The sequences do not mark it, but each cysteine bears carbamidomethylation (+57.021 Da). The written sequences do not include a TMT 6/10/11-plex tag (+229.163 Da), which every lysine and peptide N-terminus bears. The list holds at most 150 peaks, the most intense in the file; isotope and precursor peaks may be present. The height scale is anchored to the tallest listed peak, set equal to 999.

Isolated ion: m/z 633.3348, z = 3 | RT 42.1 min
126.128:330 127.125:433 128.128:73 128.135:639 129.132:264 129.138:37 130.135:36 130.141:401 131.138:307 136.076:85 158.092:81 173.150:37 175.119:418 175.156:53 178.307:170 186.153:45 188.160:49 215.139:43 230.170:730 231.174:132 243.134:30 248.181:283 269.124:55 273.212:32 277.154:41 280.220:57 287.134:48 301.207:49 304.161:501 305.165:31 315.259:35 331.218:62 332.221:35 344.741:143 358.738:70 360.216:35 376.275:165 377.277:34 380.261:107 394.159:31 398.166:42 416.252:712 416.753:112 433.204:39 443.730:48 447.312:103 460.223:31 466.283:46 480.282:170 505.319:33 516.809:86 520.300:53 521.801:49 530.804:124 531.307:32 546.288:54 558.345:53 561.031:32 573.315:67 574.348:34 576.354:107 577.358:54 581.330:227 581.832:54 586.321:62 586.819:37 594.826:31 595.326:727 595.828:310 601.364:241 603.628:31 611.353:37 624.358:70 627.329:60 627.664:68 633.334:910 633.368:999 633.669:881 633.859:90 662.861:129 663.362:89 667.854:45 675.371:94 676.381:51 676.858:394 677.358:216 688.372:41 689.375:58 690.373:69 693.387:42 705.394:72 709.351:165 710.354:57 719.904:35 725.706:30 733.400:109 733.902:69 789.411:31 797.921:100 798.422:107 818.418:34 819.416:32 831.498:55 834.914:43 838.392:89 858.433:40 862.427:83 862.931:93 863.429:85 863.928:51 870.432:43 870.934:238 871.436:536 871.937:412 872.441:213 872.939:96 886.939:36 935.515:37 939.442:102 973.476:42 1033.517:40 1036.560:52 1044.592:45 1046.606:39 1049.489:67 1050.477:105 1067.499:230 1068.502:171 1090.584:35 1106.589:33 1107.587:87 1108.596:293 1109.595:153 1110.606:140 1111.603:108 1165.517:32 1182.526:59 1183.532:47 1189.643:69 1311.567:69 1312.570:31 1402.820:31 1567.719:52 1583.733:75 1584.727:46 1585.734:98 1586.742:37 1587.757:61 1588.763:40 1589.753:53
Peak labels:
175.12  y1 +R
304.16  y2 +E
433.20  y3 +E
546.29  y4 +L
709.35  y5 +Y
838.39  y6 +E
939.44  y7 +T
1067.50  y8 +Q
1182.53  y9 +D
1311.57  y10 +E
358.74  b2++ +KE
831.50  b3 +D
416.25  b3++
480.28  b4++ +Q
530.80  b5++ +T
1189.64  b6 +E
595.33  b6++
676.86  b7++ +Y
733.40  b8++ +L
797.92  b9++ +E
158.09  y1-NH3
287.13  y2-NH3
1049.49  y8-H2O
1050.48  y8-NH3
521.80  b5-H2O++
586.32  b6-H2O++
667.85  b7-H2O++
789.41  b9-NH3++
627.33  prec-H2O+++
633.33  prec+++
215.14  int. LE-CO
243.13  int. LE
277.15  int. YL
394.16  int. TEY
136.08  imm. Y
230.17  intact tag
126.13  reporter ion
127.13  reporter ion
128.13  reporter ion
128.14  reporter ion
129.13  reporter ion
129.14  reporter ion
130.14  reporter ion
130.14  reporter ion
131.14  reporter ion
231.17  intact tag iso1
305.17  y2 iso1
416.75  b3++ iso1
531.31  b5++ iso1
586.82  b6-H2O++ iso1
595.83  b6++ iso1
627.66  prec-H2O+++ iso1
633.67  prec+++ iso1
677.36  b7++ iso1
710.35  y5 iso1
733.90  b8++ iso1
798.42  b9++ iso1
1068.50  y8 iso1
1183.53  y9 iso1
1312.57  y10 iso1
Plausible peptides:
* KEDQTEYLEER 99%
Monoisotopic mass: 1896.9835 Da | Mass error: -0.5 ppm | Bonds covered: 10 of 10 | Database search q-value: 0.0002 | Peptide ends: one end was not made by the enzyme

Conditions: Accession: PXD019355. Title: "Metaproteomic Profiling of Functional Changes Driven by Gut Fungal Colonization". Species: Mus musculus. Protein cleavage by trypsin. How were the spectra acquired? On Orbitrap Fusion Lumos, using HCD.